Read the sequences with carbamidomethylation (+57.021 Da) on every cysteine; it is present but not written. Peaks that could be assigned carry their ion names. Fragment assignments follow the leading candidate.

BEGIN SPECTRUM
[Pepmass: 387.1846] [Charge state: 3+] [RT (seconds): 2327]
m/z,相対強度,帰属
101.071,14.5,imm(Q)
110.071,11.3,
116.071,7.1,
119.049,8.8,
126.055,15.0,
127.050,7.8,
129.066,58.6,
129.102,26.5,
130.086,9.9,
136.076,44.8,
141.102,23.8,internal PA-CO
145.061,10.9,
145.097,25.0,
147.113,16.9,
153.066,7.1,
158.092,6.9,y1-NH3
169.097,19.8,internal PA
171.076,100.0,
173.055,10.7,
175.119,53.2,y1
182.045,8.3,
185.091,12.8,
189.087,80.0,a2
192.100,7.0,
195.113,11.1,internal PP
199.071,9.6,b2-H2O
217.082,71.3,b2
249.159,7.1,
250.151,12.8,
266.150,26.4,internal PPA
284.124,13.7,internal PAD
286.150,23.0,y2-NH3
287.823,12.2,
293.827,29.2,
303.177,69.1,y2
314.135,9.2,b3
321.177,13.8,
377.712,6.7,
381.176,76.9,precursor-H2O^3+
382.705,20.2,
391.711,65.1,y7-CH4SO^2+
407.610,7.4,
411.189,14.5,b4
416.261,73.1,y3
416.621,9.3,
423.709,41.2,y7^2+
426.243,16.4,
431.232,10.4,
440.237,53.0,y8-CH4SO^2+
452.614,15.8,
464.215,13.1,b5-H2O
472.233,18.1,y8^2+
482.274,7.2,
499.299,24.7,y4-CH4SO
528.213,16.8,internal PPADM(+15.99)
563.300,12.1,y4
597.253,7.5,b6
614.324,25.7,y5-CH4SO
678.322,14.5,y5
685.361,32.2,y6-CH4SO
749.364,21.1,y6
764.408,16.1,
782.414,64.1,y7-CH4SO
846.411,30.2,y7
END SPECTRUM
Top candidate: TDPPADM(+15.99)LQR
Chance of being right: 99%
Also possible: none in contention
Elemental formula: C47H78N14O18S
Explained intensity: 64%
Cleavages seen: 8 of 9
Precursor neutral mass: 1158.532 Da

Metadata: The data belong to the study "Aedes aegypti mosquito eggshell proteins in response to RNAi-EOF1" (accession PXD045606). Sample origin: Aedes aegypti aegypti. The sample: material: eggshell from mature ovarian follicles; extract: 6 M guanidine hydrochloride extraction, gel band; time: 4 days after blood meal. For digestion, trypsin was used. The measurements were made on Q Exactive Plus.